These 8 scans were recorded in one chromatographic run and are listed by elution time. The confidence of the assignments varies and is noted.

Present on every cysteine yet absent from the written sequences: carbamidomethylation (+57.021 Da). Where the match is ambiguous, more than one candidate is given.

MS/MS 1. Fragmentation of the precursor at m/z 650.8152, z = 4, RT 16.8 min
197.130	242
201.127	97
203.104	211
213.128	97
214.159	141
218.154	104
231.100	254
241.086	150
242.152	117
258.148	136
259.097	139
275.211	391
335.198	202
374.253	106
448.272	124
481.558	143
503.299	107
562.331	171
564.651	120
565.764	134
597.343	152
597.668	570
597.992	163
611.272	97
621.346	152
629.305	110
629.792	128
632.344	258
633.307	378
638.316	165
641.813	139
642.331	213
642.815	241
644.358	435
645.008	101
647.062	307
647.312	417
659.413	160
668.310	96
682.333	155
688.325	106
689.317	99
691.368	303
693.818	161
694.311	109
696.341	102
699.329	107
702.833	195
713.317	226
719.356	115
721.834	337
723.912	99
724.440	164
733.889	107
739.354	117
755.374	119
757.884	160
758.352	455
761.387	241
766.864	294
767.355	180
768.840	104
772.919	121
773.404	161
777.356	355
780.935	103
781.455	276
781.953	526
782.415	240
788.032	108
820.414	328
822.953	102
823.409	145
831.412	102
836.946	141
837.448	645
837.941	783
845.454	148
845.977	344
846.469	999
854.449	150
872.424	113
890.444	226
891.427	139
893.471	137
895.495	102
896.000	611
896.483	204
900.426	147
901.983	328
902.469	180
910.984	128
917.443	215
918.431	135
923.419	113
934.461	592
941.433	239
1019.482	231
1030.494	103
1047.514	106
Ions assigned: 335.198 = y3, 448.272 = y4, 562.331 = y5, 691.368 = y6, 820.414 = y7, 934.461 = y8, 1047.514 = y9, 668.310 = y11++, 629.305 = y16+++, 231.100 = b2, 633.307 = b11++, 713.317 = b12++, 777.356 = b13++, 917.443 = y8-NH3, 1030.494 = y9-NH3, 768.840 = b13-NH3++, 203.104 = a2
Peptide call: TEENKIQHNGNCQLNEENLSTK, probability 90%
Precursor error: +14.8 ppm
Matched intensity: 18%
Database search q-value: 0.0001
Precursor neutral mass: 2599.232 Da

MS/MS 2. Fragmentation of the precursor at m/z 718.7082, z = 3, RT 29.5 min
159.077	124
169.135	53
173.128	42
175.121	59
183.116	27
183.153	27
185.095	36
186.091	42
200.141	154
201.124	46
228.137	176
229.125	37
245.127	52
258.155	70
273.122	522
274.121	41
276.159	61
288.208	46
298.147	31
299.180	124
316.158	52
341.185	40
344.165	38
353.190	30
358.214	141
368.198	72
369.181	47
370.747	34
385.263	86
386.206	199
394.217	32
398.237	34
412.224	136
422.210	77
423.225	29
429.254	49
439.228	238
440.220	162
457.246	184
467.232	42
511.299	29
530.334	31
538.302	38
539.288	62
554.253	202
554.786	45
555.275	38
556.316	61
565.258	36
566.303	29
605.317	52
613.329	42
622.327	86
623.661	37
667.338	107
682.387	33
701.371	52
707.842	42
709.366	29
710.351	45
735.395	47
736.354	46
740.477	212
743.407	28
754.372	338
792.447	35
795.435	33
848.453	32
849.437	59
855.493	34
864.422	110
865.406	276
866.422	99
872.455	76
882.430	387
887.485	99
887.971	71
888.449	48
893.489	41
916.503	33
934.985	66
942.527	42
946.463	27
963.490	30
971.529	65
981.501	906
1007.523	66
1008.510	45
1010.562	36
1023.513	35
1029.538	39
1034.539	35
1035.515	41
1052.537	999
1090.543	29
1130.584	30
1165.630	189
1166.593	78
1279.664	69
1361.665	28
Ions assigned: 175.121 = y1, 288.208 = y2, 530.334 = y4, 740.477 = y6, 370.747 = y6++, 855.493 = y7, 942.527 = y8, 1029.538 = y9, 1130.584 = y10, 934.985 = y16++, 423.225 = b3, 736.354 = y13-NH3++, 981.501 = b17-H2O++, 258.155 = a2
Peptide call: VWHDKDKDTSSDPLLELR, probability 99%
Precursor error: +12.7 ppm
Matched intensity: 17%
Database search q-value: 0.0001
Precursor neutral mass: 2153.103 Da

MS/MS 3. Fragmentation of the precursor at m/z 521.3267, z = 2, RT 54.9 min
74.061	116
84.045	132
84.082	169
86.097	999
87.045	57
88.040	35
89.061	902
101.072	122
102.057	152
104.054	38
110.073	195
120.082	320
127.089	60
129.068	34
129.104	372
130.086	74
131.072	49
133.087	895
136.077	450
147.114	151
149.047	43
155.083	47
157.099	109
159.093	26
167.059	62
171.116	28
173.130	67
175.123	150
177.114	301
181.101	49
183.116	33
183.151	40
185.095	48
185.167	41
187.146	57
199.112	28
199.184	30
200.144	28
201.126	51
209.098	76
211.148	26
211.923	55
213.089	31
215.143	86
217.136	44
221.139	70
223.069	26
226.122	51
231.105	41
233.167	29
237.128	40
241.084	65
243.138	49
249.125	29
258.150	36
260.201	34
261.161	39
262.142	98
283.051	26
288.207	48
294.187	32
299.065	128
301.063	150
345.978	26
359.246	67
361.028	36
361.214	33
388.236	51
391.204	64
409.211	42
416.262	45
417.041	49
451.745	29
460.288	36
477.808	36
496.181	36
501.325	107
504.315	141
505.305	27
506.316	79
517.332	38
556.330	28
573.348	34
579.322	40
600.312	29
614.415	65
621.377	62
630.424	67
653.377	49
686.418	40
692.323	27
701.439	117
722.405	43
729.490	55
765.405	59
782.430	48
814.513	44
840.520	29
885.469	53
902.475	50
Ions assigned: 147.114 = y1, 260.201 = y2, 686.418 = y6, 782.430 = b7, 129.104 = y1-H2O, 130.086 = y1-NH3, 765.405 = b7-NH3, 84.045 = imm. E-H2O, 84.082 = imm. K-NH3, 86.097 = imm. L/I
Peptide call: KINSLPEIK, probability 40% or none of these, probability 60%
Precursor neutral mass: 1040.639 Da

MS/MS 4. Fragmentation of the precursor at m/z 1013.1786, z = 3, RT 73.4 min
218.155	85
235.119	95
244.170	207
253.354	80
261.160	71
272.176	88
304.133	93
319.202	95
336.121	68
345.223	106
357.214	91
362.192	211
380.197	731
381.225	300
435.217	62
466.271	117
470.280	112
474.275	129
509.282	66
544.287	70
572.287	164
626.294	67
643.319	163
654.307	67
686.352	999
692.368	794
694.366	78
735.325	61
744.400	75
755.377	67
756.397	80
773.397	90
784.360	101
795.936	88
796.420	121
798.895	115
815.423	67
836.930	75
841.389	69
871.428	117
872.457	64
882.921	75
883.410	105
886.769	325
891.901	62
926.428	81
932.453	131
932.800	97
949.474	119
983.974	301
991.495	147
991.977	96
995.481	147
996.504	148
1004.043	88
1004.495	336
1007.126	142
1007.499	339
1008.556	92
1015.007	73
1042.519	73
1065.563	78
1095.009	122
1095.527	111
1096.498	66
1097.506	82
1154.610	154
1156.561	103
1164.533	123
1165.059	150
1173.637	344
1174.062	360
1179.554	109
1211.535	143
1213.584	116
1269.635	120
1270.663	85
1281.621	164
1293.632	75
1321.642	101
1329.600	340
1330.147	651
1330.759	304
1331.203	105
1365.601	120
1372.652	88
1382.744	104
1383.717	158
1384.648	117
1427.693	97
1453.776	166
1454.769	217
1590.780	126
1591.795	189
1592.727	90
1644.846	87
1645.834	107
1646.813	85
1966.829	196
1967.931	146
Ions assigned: 218.155 = y2, 319.202 = y3, 466.271 = y4, 692.368 = y6, 1095.009 = y19++, 886.769 = y23+++, 380.197 = b3, 509.282 = b9++, 836.930 = b15++, 1042.519 = b18++, 362.192 = b3-H2O, 1165.059 = b20-NH3++, 1213.584 = b21-NH3++, 1007.499 = precursor-NH3+++
Peptide call: EIHPPFKPATGRPEDTFYFDPEFTAK, probability 90%
Precursor error: +15.9 ppm
Matched intensity: 21%
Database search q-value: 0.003
Precursor neutral mass: 3036.514 Da

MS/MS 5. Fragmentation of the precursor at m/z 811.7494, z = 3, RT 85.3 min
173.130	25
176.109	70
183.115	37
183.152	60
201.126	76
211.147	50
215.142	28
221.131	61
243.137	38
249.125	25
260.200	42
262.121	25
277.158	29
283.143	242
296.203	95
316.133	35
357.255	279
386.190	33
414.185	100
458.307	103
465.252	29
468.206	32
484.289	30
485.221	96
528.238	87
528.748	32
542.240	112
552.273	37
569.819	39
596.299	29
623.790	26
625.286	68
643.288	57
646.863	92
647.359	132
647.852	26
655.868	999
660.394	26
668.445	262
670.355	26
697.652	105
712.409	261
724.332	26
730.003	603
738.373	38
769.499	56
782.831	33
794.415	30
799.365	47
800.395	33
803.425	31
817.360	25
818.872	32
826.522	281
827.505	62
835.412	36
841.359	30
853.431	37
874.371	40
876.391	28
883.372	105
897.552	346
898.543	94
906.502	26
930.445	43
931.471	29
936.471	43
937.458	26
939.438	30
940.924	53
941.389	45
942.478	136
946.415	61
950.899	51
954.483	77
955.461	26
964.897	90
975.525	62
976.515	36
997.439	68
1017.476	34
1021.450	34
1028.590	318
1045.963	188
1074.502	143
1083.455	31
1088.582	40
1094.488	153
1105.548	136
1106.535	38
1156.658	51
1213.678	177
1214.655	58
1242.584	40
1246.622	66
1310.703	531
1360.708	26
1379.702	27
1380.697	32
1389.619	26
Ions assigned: 484.289 = y4, 670.355 = y6, 930.445 = y8, 1017.476 = y9, 1074.502 = y10, 316.133 = b2, 1246.622 = b11, 528.748 = y10-H2O++
Peptide call: EWIKPIMFSGGIGSMEADHISK, probability 90%
Precursor error: +16.2 ppm
Matched intensity: 4%
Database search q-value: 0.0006
Precursor neutral mass: 2432.226 Da
Likely also present: ISLPGQMAGTPITPLK [z=2] - 201.126 = b2, 260.200 = y2, 357.255 = y3, 668.445 = y6, 897.552 = y9, 1028.590 = y10, 1213.678 = y12

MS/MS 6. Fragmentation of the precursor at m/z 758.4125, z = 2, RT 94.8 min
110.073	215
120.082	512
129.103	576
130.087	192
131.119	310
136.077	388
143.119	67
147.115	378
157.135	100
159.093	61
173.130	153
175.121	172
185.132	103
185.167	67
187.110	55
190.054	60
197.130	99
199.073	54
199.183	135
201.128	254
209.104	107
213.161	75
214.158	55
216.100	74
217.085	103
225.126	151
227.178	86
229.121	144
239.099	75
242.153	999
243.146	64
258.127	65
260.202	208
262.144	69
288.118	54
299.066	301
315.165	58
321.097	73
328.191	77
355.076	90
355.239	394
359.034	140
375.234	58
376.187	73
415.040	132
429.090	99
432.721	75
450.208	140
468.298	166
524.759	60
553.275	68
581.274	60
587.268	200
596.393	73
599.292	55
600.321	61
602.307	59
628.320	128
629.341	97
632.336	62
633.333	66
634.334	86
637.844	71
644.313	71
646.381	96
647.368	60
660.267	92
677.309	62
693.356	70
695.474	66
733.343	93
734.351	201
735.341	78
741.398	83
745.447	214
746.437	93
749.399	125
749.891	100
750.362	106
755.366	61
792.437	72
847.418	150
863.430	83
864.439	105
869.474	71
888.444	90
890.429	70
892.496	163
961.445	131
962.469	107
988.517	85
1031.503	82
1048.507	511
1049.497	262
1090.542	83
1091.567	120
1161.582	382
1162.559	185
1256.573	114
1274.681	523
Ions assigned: 147.115 = y1, 262.144 = y2, 450.208 = y4, 587.268 = y5, 734.351 = y6, 847.418 = y7, 1048.507 = y9, 524.759 = y9++, 1161.582 = y10, 1274.681 = y11, 637.844 = y11++, 242.153 = b2, 355.239 = b3, 129.103 = y1-H2O, 130.087 = y1-NH3, 693.356 = y12-NH3++, 225.126 = b2-NH3, 214.158 = a2, 749.399 = precursor-H2O++, 749.891 = precursor-NH3++, 110.073 = imm. H, 120.082 = imm. F
Peptide call: LQLLSNLFHGMDK, probability 99%
Precursor error: +12.5 ppm
Matched intensity: 42%
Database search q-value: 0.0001
Precursor neutral mass: 1514.810 Da

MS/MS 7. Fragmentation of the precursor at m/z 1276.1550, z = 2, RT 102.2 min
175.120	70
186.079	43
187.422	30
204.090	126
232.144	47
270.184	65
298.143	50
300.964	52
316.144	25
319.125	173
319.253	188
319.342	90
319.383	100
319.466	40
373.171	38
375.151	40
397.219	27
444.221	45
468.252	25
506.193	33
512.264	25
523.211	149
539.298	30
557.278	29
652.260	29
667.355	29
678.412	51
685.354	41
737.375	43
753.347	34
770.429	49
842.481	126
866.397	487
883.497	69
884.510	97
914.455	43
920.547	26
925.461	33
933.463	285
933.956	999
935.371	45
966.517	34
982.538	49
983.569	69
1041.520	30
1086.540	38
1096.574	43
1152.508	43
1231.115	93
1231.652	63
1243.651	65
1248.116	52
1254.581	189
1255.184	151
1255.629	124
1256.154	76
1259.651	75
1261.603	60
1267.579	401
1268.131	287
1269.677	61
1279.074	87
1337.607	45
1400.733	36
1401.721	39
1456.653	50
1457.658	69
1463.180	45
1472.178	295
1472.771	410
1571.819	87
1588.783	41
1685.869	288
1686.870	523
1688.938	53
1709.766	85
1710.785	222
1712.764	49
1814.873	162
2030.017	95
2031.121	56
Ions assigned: 175.120 = y1, 232.144 = y2, 523.211 = y4, 652.260 = y5, 866.397 = y7, 1456.653 = y13, 1709.766 = y16, 933.463 = y17++, 270.184 = b3, 842.481 = b8, 1400.733 = b14, 1685.869 = b17, 375.151 = y3-NH3, 506.193 = y4-NH3, 1457.658 = y13 isotope, 1686.870 = b17 isotope
Peptide call: GVILTSDRPGVFSAGLDLTEMCGR, probability 90%
Precursor error: +15.0 ppm
Matched intensity: 27%
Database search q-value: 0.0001
Precursor neutral mass: 2550.295 Da

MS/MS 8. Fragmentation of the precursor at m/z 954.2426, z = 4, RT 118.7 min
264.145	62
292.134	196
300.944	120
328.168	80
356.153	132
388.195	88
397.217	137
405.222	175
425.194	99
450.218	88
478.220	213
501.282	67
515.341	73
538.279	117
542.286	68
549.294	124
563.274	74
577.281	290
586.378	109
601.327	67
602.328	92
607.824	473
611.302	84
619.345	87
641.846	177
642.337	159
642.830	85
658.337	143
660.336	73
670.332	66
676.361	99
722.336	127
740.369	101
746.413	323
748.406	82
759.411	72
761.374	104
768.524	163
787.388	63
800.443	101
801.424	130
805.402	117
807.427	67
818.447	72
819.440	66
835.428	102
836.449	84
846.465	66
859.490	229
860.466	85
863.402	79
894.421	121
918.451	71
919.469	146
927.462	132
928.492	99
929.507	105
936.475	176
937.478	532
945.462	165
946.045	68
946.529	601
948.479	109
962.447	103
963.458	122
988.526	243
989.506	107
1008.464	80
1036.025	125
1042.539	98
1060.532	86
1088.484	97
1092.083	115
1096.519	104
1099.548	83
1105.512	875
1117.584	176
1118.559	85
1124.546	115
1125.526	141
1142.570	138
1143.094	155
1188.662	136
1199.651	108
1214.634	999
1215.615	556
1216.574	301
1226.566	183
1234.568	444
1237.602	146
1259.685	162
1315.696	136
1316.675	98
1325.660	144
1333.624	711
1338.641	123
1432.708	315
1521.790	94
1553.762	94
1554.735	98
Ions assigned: 515.341 = y4, 586.378 = y5, 746.413 = y6, 859.490 = y7, 988.526 = y8, 1117.584 = y9, 1214.634 = y10, 607.824 = y10++, 1315.696 = y11, 658.337 = y11++, 1099.548 = y29+++, 292.134 = b2, 405.222 = b3, 619.345 = b5, 818.447 = b7, 1142.570 = b20++, 1143.094 = y20-NH3++, 388.195 = b3-NH3, 501.282 = b4-NH3, 601.327 = b5-H2O, 602.328 = b5-NH3, 800.443 = b7-H2O, 801.424 = b7-NH3, 928.492 = b8-H2O
Peptide call: QYLLTQAQPGPWEYHSAVLTSQTPEEICANIIR, probability 90%
Precursor error: +15.2 ppm
Matched intensity: 27%
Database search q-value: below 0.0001
Precursor neutral mass: 3812.941 Da

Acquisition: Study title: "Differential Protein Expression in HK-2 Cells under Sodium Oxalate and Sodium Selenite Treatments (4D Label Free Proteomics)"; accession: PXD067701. The sample was sourced from Homo sapiens. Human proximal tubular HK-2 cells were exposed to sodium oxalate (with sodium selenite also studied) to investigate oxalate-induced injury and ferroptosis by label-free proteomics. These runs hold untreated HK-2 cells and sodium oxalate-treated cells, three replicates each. The sample: strain: HK-2; material: cells. Proteolytic enzyme: trypsin. Mass spectrometer: Q Exactive. Fragmentation method: HCD.